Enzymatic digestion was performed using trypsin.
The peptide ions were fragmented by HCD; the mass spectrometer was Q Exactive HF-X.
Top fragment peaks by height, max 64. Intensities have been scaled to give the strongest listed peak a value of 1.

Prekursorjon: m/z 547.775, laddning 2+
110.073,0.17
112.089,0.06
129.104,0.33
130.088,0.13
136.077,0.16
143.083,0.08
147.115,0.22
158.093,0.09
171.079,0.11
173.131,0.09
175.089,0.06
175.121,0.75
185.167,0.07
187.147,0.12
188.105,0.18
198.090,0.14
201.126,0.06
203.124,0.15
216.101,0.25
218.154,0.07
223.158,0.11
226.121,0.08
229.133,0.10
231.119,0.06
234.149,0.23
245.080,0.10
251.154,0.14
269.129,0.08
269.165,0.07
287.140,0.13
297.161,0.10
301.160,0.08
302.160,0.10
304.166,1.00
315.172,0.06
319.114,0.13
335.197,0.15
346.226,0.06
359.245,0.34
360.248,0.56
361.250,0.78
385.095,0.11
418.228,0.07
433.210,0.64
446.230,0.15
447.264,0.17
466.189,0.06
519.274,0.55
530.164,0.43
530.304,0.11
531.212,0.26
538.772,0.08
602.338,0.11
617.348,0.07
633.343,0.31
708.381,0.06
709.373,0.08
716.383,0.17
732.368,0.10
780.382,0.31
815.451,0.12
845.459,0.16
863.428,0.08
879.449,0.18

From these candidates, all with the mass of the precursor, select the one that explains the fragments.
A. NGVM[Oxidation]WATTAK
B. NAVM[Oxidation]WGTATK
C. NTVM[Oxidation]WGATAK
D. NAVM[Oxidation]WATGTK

Final answer: C, NTVM[Oxidation]WGATAK.

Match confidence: confident
Explained peaks: 129.10 y1-H2O, 780.38 y7, 633.34 y6, 216.10 b2, 147.12 y1, 188.11 a2, 879.45 y8, 447.26 y5, 716.38 y7-CH4SO, 198.09 b2-H2O, 130.09 y1-NH3, 815.45 y8-CH4SO, 297.16 b3-H2O, 538.77 parent-H2O++, 218.15 y2, 315.17 b3, 201.13 y2-NH3